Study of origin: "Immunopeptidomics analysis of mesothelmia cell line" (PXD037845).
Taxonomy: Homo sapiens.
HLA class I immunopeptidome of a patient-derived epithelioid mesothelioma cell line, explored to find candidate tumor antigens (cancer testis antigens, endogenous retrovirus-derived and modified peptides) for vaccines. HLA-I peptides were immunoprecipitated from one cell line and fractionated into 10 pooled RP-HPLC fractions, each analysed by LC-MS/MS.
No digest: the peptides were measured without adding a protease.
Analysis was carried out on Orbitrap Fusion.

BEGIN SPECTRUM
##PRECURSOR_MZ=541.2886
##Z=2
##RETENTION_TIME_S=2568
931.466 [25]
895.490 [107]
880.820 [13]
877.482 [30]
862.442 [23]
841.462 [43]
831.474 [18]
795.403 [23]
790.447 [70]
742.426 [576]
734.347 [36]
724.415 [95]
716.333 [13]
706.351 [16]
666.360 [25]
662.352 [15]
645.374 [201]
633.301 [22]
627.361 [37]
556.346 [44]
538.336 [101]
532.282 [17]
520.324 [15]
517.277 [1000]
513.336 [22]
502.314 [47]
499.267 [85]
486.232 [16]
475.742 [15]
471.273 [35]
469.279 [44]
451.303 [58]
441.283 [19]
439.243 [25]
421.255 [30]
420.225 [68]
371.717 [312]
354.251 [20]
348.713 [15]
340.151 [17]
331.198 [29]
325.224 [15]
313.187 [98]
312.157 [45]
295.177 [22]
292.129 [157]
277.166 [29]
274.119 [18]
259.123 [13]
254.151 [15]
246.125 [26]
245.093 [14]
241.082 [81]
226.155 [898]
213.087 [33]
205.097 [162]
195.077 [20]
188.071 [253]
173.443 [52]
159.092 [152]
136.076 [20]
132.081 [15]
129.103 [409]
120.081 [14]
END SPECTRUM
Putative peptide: [-17.0265]-QEVPKPKSW
ID confidence: very strong, 99%
Precursor error: +2.1 ppm | Matched intensity: 74% | Protein's organism: Homo sapiens | Order not shown by the fragments: Q1-E2
Interpreted peaks:
159.09: immonium W
205.10: y1
213.09: a2
226.16: int. PK
241.08: b2
274.12: y2-H2O
292.13: y2
295.18: int. PKS-H2O
312.16: a3
313.19: int. PKS
325.22: int. VPK
340.15: b3
354.25: int. KPK
371.72: y6^2+
420.23: y3
421.26: y7^2+
439.24: b8^2+
441.28: int. KPKS
451.30: int. PKPK
499.27: y4-H2O
517.28: y4
532.28: parent-H2O^2+
538.34: int. PKPKS
627.36: y5-H2O
645.37: y5
662.35: b6
724.42: y6-H2O
742.43: y6
790.45: b7
877.48: b8